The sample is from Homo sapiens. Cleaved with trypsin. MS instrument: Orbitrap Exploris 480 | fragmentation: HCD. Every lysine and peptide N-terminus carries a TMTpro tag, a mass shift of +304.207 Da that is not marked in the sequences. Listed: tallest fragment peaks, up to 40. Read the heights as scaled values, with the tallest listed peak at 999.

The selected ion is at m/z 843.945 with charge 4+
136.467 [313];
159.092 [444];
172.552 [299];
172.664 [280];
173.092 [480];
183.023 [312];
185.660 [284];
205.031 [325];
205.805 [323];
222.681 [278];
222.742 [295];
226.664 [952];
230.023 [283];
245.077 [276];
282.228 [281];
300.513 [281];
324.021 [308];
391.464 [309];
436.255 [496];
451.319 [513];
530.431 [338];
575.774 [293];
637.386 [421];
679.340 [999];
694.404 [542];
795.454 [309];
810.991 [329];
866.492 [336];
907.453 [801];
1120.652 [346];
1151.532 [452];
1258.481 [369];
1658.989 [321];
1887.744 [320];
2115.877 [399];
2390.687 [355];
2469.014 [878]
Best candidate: MQDLDEDATLTQLATAWVSLATGGEK
Estimated probability: 90%
Alternatives: none in contention
Protein match: Coatomer subunit epsilon (COPE, O14579)
Fragment assignments: y1+ = 451.319, y3+ = 637.386, y4+ = 694.404, y5+ = 795.454, y6+ = 866.492, b1+ = 436.255, b3+ = 679.340, b5+ = 907.453, b7+ = 1151.532, imm(W) = 159.092